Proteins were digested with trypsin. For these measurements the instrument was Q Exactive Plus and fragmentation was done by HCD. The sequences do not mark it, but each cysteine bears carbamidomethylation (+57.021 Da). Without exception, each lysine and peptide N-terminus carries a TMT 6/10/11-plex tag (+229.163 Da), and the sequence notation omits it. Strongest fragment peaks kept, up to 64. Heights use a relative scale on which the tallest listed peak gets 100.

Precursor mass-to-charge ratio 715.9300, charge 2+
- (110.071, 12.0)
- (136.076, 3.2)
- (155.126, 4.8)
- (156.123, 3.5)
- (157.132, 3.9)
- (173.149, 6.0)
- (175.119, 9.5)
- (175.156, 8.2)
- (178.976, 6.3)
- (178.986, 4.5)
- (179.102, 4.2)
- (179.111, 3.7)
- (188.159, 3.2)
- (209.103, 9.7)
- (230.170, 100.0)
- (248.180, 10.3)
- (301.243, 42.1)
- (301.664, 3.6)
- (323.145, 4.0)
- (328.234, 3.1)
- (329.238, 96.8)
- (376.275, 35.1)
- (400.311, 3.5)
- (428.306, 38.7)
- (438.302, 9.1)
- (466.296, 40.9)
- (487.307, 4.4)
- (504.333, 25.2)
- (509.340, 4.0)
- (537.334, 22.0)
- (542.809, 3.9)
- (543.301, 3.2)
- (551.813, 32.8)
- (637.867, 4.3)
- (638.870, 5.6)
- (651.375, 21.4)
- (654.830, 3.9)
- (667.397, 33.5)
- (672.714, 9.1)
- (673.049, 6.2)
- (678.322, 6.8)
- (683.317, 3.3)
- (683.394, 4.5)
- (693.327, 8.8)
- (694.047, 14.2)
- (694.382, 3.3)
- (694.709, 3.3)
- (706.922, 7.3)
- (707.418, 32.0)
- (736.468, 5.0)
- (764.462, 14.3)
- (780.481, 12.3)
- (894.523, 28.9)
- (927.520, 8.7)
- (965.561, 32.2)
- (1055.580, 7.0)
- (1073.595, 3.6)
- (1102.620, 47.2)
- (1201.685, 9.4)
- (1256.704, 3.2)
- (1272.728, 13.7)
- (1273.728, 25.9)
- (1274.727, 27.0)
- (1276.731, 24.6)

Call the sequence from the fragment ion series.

The precursor sits at m/z 715.9300 with charge 2+, so the neutral mass is 1429.845 Da.

Take water plus a proton (19.018) as the start and read the y series from the C-terminus:
y1 376.275: +357.257 = K(+229.16)
y2 504.333: +128.058 = Q
y3 667.397: +163.064 = Y
y4 780.481: +113.084 = L/I
y5 894.523: +114.042 = N
y6 965.561: +71.038 = A
y7 1102.620: +137.059 = H
Step from the final y ion to the whole peptide (MH+): 328.23 = V with the terminal +229.16

b-ion series, N-terminus onward, starting at 1.007 (a proton):
b1 329.238: +328.231 = V with the terminal +229.16
b2 466.296: +137.058 = H
b3 537.334: +71.038 = A
b4 651.375: +114.041 = N
b5 764.462: +113.087 = L/I
b6 927.520: +163.058 = Y
b7 1055.580: +128.060 = Q
Gap between the last b ion and the whole peptide (MH+, less water): 357.26 = K(+229.16)

Record: peptide VHANLYQK, matched; mass 1429.845 Da, calculated. The steps do not tell L from I, so the letters chosen there are not shown by the ladders.

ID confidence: very high
Matched peaks: 376.28 [y1+], 504.33 [y2+], 667.40 [y3+], 780.48 [y4+], 894.52 [y5+], 965.56 [y6+], 1102.62 [y7+], 551.81 [y7++], 329.24 [b1+], 466.30 [b2+], 537.33 [b3+], 651.38 [b4+], 764.46 [b5+], 927.52 [b6+], 1055.58 [b7+], 487.31 [y2-NH3+], 543.30 [y7-NH3++], 301.24 [a1+], 438.30 [a2+], 509.34 [a3+], 736.47 [a5+], 706.92 [precursor-H2O++], 707.42 [precursor-NH3++], 209.10 [int. HA], 323.15 [int. HAN], 110.07 [immonium H], 136.08 [immonium Y], 230.17 [tag ion]